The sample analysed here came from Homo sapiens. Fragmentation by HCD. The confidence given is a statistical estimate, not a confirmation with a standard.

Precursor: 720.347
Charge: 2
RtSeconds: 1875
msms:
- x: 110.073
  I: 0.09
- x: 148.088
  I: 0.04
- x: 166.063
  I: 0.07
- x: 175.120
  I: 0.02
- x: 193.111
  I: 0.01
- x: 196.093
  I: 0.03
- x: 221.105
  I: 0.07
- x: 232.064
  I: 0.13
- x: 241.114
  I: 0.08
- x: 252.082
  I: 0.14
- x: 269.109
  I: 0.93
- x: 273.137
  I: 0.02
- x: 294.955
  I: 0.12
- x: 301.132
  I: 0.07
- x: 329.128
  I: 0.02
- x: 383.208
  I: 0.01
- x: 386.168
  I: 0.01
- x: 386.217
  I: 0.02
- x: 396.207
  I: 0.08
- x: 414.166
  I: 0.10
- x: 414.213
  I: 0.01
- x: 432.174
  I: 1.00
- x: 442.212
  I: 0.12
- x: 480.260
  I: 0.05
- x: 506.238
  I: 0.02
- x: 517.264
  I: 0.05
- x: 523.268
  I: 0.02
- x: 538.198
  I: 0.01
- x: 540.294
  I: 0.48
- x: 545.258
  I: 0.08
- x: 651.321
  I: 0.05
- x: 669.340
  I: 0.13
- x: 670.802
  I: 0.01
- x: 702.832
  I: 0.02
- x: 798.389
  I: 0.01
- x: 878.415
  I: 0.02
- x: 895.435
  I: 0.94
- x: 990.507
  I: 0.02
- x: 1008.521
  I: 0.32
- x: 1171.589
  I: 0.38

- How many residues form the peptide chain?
  The peptide has 13 residues.

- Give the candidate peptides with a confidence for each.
  MHYLPEEPGPGGR
Probability: 0.99

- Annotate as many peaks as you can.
  - 175.120: y1
- 386.217: y4
- 540.294: y6
- 669.340: y7
- 798.389: y8
- 895.435: y9
- 1008.521: y10
- 1171.589: y11
- 269.109: b2
- 432.174: b3
- 545.258: b4
- 523.268: y6-NH3
- 651.321: y7-H2O
- 878.415: y9-NH3
- 990.507: y10-H2O
- 414.166: b3-H2O
- 241.114: a2
- 517.264: a4
- 273.137: int HY-CO
- 301.132: int HY
- 110.073: immonium H

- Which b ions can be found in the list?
  b2, b3 and b4.